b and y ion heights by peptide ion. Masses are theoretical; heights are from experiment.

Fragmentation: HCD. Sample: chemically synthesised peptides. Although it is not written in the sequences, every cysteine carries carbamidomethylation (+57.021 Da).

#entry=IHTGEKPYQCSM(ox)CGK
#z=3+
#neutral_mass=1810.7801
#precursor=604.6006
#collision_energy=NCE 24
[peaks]
251.150	38% (b2+);
352.198	4% (b3+);
364.165	1% (y3+);
573.722	3% (y9++);
637.770	1% (y10++);
730.802	13% (y12++);
758.263	2% (y6+);
781.326	100% (y13++);
833.345	1% (b14++);
849.855	3% (y14++);
886.322	2% (y7+);
1146.438	4% (y9+)
$$$$

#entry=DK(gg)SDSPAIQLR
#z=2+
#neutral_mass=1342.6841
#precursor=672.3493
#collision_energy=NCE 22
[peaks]
175.119	9% (y1+);
288.203	8% (y2+);
358.172	41% (b2+);
416.262	24% (y3+);
445.204	17% (b3+);
529.346	4% (y4+);
560.231	16% (b4+);
600.383	3% (y5+);
614.836	26% (y10++);
647.263	22% (b5+);
697.436	39% (y6+);
784.468	27% (y7+);
815.353	5% (b7+);
899.495	27% (y8+);
928.437	23% (b8+);
986.527	100% (y9+);
1056.496	6% (b9+);
1169.580	8% (b10+)
$$$$

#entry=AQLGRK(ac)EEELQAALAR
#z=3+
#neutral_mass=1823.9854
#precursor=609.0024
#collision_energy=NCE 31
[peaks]
175.119	8% (y1+);
200.103	35% (b2+);
246.156	6% (y2+);
313.187	4% (b3+);
359.240	9% (y3+);
371.732	1% (y7++);
413.233	3% (b7++);
430.277	24% (y4+);
477.754	5% (b8++);
501.314	56% (y5+);
526.310	1% (b5+);
542.275	16% (b9++);
598.817	5% (b10++);
629.373	54% (y6+);
662.846	2% (b11++);
696.415	2% (b6+);
698.365	2% (b12++);
728.399	2% (y12++);
742.457	17% (y7+);
756.910	43% (y13++);
813.452	100% (y14++);
825.458	6% (b7+);
871.500	8% (y8+);
954.500	9% (b8+);
1000.542	5% (y9+);
1083.543	28% (b9+);
1196.627	11% (b10+)
$$$$

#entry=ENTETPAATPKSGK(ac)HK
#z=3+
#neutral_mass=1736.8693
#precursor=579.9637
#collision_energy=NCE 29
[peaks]
147.113	3% (y1+);
244.093	7% (b2+);
284.172	5% (y2+);
345.140	2% (b3+);
412.243	13% (y7++);
462.767	5% (y8++);
498.285	4% (y9++);
533.804	5% (y10++);
582.330	100% (y11++);
632.854	35% (y12++);
697.375	9% (y13++);
726.426	1% (y6+);
747.899	15% (y14++);
804.921	1% (y15++);
814.358	1% (b8+);
823.478	27% (y7+);
924.526	7% (y8+);
995.563	5% (y9+);
1066.600	3% (y10+);
1163.653	3% (y11+)
$$$$

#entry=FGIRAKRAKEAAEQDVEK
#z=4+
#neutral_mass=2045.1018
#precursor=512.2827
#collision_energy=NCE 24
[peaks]
147.113	31% (y1+);
276.155	14% (y2+);
309.658	8% (y5++);
374.180	2% (y6++);
375.224	31% (y3+);
386.568	4% (b10+++);
409.698	6% (y7++);
410.247	24% (b11+++);
415.261	4% (b7++);
433.926	73% (b12+++);
476.941	86% (b13+++);
490.251	39% (y4+);
514.827	8% (b9++);
519.627	39% (b14+++);
557.969	100% (b15+++);
579.349	8% (b10++);
590.992	27% (b16+++);
614.867	18% (b11++);
618.309	37% (y5+);
633.685	6% (y17+++);
634.006	49% (b17+++);
650.386	16% (b12++);
714.907	14% (b13++);
747.352	18% (y6+);
836.450	8% (b15++);
885.984	2% (b16++)
$$$$